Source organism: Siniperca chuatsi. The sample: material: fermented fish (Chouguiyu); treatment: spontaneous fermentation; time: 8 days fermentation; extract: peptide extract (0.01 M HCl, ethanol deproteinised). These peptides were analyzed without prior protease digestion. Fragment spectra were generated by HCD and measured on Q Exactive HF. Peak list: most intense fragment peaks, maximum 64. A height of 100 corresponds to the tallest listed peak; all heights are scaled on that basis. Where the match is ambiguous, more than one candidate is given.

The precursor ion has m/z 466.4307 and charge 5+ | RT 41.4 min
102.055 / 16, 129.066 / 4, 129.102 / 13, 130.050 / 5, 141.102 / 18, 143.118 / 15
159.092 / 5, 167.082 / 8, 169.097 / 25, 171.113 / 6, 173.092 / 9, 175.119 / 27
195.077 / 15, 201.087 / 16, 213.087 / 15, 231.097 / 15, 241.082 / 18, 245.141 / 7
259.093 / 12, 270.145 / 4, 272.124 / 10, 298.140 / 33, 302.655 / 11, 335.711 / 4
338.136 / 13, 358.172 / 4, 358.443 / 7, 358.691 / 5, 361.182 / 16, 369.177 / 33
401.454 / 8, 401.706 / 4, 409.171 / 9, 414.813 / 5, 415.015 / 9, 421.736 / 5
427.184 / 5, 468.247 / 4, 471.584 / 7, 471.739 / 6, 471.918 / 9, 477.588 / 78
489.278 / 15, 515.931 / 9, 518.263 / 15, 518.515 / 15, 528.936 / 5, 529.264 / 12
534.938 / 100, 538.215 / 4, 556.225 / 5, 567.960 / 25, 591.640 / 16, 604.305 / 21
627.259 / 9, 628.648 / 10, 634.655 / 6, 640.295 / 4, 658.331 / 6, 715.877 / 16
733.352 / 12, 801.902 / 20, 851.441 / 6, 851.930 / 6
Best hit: EEPAEAVGDWRKNIEDKADR
Conf.: 0.99
Modified residues: none
Formula: C98H154N30O36
Calculated mass: 2327.1142 Da
Precursor error: +1.3 ppm
Matched intensity: 79%
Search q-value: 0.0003
Measured neutral mass: 2327.117 Da
Stretches of unproven order: W10-I14, A18-D19
Fragment matches: a1 102.055, int. PA-CO 141.102, int. AV-CO 143.118, imm W 159.092, int. PA 169.097, int. AV 171.113, int. AE-CO 173.092, y1 175.119, int. AE 201.087, a2 231.097, b2-H2O 241.082, y4++ 245.141, b2 259.093, int. AEA 272.124, int. EPA 298.140, y5++ 302.655, b3-H2O 338.136, y6-H2O++ 358.172, y3 361.182, int. PAEA 369.177, b4-H2O 409.171, y18^5 414.813, y18^5 iso1 415.015, b4 427.184, int. PAEAV 468.247, y8-H2O++ 471.739, y11+++ 477.588, y4 489.278, y12+++ 515.931, y13+++ 534.938, b5-H2O 538.215, b5 556.225, y14+++ 567.960, y15+++ 591.640, y5 604.305, b6 627.259, y16+++ 634.655, y17+++ 658.331, y11++ 715.877, y6 733.352, y13++ 801.902, y14++ 851.441